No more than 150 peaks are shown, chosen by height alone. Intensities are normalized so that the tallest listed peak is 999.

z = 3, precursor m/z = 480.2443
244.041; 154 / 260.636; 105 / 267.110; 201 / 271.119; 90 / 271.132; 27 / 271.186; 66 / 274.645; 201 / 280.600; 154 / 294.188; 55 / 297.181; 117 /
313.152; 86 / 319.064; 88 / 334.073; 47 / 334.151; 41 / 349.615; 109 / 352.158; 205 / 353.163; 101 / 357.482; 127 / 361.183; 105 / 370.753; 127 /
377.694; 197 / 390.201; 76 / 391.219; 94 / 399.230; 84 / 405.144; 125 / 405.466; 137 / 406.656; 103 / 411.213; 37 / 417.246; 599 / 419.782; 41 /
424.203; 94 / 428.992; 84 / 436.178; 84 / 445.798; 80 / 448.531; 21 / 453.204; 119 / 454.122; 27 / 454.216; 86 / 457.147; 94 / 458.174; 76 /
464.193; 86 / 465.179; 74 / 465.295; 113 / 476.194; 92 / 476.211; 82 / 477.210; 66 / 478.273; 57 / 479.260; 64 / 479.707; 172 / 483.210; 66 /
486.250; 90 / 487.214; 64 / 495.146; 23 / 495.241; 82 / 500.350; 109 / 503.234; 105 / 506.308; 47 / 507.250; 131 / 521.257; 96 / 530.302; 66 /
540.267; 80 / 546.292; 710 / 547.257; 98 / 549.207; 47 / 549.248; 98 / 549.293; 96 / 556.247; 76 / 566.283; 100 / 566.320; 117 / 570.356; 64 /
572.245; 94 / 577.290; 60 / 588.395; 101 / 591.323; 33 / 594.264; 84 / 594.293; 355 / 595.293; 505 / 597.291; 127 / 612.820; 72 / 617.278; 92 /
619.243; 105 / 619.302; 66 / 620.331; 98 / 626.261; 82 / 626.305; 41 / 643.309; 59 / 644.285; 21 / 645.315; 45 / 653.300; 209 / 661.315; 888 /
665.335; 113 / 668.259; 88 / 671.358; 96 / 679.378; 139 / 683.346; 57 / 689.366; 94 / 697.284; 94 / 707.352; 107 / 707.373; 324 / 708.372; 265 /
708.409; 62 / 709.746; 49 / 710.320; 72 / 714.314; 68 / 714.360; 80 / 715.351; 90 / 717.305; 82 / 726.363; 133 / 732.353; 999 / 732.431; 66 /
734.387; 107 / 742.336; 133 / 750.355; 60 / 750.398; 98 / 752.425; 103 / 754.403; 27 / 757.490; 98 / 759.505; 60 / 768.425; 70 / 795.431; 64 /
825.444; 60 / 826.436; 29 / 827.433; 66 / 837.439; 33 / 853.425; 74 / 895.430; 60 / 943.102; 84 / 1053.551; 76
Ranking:
- DVHEILADEELR | 0.99
Modifications: none; Error: +0.8 ppm; Backbone bonds with an ion: 7 of 11; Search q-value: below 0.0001; Source protein: Cbb3-type cytochrome c oxidase subunit (ccoP, Q57F00); Protein positions: 95-106; Taxon: Brucella abortus; Neutral mass: 1437.711 Da
Explained peaks: 732.35 y6, 661.32 y5, 546.29 y4, 417.25 y3, 594.29 b5, 707.37 b6, 708.37 b6 13C, 352.16 b3, 679.38 a6, 353.16 b3 13C, 689.37 b6-H2O, 399.23 y3-H2O, 612.82 y10(2+), 827.43 y7-H2O, 479.26 VHEI internal, 643.31 y5-H2O, 334.15 b3-H2O, 644.29 y5-NH3

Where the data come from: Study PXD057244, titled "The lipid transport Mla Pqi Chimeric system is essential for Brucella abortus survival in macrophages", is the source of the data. Sample from Brucella abortus. Experimental condition: material: cell lysate; extract: Strep-tag affinity pull-down of MpcA (MagStrep XT beads). Protease for the digest: trypsin. The mass spectrometer used for acquisition was timsTOF Pro.